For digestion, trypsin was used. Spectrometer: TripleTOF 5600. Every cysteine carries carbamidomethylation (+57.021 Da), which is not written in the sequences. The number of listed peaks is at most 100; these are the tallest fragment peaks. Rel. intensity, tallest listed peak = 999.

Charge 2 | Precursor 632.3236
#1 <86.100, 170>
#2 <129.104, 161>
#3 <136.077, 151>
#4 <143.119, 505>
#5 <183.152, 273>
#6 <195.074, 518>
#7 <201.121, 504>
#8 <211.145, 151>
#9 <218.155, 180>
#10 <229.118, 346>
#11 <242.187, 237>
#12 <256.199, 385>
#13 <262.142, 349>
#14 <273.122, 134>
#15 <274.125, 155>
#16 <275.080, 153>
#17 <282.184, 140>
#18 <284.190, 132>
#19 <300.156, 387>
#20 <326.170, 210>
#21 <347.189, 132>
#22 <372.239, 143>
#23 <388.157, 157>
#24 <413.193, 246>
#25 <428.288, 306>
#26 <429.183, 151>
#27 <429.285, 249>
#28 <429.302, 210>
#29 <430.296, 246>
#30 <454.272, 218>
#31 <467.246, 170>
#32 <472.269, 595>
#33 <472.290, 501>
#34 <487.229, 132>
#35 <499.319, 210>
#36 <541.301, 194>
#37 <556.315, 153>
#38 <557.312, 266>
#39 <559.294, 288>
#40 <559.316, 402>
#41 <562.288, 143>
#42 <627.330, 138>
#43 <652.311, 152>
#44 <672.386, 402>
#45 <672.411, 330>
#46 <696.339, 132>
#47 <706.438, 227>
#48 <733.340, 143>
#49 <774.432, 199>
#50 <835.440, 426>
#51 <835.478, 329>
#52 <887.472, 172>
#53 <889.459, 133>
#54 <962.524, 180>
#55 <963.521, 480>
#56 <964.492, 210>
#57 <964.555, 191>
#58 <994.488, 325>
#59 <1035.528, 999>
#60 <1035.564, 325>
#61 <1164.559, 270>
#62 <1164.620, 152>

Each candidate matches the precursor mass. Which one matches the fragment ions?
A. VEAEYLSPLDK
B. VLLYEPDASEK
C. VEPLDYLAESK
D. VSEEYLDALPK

VEAEYLSPLDK, listed as A. How many b and y ions does each candidate match? 10 for A, 1 for B, 4 for C and 2 for D.

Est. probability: 0.99
Ions assigned: y9 = 1035.53, y4 = 472.27, a2 = 201.12, y7 = 835.44, y5 = 559.32, y6 = 672.39, b3 = 300.16, y2 = 262.14, b2 = 229.12, y10 = 1164.56, y4-H2O = 454.27, int PLD = 326.17, y8 = 964.49, y5-H2O = 541.30, Y immonium = 136.08